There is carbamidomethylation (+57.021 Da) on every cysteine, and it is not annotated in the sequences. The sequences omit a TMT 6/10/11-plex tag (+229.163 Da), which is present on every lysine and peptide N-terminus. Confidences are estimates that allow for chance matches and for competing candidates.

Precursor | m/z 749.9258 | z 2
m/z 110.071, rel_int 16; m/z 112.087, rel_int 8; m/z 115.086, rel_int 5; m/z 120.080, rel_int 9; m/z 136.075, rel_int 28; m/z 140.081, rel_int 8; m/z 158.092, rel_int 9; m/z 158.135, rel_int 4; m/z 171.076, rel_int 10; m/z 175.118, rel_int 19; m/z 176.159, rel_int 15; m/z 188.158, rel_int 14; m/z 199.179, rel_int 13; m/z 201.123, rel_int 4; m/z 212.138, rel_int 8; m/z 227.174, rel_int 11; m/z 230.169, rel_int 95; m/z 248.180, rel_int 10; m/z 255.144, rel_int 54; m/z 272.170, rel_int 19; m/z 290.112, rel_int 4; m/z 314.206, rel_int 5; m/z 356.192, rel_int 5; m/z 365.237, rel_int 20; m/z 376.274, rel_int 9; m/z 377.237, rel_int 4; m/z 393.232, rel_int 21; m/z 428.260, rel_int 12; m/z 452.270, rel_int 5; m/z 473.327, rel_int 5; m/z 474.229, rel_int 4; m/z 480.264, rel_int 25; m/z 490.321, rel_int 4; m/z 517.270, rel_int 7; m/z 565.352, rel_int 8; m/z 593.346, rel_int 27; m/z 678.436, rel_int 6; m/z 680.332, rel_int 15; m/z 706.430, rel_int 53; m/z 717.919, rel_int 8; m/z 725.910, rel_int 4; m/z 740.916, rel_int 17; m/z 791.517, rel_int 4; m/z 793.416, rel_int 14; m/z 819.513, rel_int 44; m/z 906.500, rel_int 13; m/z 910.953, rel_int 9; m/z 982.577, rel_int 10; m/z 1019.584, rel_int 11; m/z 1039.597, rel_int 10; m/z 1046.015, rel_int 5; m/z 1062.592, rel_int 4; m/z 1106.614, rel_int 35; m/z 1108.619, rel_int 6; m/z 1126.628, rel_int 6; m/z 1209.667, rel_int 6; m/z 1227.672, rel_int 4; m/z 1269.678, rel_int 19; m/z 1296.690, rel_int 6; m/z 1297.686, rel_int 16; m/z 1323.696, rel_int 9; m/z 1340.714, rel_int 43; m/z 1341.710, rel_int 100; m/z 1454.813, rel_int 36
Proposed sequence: YSLLIYGSTPR (0.99)
Calculated monoisotopic mass: 1497.8394 Da
Precursor error: -1.6 ppm
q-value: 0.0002
Protein match: VWFA domain-containing protein (NEMVEDRAFT_v1g207953, A7S7E3)
Species: Nematostella vectensis
Precursor neutral mass: 1497.837 Da
Labelled peaks: immonium R-NH3 at 112.09; immonium Y at 136.08; y_1-NH3 at 158.09; y_1 at 175.12; int. LL-CO at 199.18; int. SL at 201.12; int. LL at 227.17; intact tag at 230.17; y_2-NH3 at 255.14; y_2 at 272.17; int. SLL at 314.21; y_3-NH3 at 356.19; a_1 at 365.24; b_1 at 393.23; a_2 at 452.27; b_2 at 480.26; y_5 at 517.27; a_3 at 565.35; b_3 at 593.35; a_4 at 678.44; y_6 at 680.33; b_4 at 706.43; precursor-H2O²⁺ at 740.92; a_5 at 791.52; y_7 at 793.42; b_5 at 819.51; y_8 at 906.50; b_6 at 982.58; y_9 at 1019.58; b_7 at 1039.60; y_10 at 1106.61; b_8-H2O at 1108.62; b_8 at 1126.63; b_9-H2O at 1209.67; b_9 at 1227.67

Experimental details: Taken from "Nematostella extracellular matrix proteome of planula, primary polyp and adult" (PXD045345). The sample originates from Nematostella vectensis. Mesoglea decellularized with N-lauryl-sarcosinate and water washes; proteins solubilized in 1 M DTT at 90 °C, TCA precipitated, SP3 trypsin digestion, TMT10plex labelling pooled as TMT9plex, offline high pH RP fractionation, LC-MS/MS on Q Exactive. Sample conditions: material: decellularized mesoglea (extracellular matrix). The digest was prepared with trypsin. Data were collected on Q Exactive.